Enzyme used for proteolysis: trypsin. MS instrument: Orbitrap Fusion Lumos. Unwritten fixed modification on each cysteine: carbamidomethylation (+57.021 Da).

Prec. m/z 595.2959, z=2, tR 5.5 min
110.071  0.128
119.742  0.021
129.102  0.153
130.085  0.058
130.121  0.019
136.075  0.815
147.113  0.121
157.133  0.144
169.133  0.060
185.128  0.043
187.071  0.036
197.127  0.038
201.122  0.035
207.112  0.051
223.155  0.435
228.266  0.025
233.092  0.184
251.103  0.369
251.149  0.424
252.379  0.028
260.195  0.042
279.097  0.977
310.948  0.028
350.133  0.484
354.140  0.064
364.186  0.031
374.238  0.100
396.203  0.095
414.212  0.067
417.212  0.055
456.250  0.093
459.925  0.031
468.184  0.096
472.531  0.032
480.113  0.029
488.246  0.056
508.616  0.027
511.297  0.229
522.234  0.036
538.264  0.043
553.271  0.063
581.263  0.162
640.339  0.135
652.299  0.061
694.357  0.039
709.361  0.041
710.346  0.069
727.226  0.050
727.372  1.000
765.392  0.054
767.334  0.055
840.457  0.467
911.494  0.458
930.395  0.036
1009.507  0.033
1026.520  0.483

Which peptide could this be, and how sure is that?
{"YDALSEHNLK": 0.99}

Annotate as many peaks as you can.
110.071 = imm H, 129.102 = y1-H2O, 130.085 = y1-NH3, 136.075 = imm Y, 147.113 = y1, 157.133 = internal AL-CO, 185.128 = internal AL, 187.071 = internal DA, 201.122 = internal LS, 251.103 = a2, 260.195 = y2, 279.097 = b2, 350.133 = b3, 354.140 = internal SEH, 364.186 = y6(2+), 374.238 = y3, 456.250 = y8(2+), 468.184 = internal SEHN, 511.297 = y4, 640.339 = y5, 709.361 = y6-H2O, 710.346 = y6-NH3, 727.372 = y6, 840.457 = y7, 911.494 = y8, 930.395 = b8, 1026.520 = y9

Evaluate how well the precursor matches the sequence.
Taking 595.2960 as the calculated m/z, the error equals -0.2 ppm.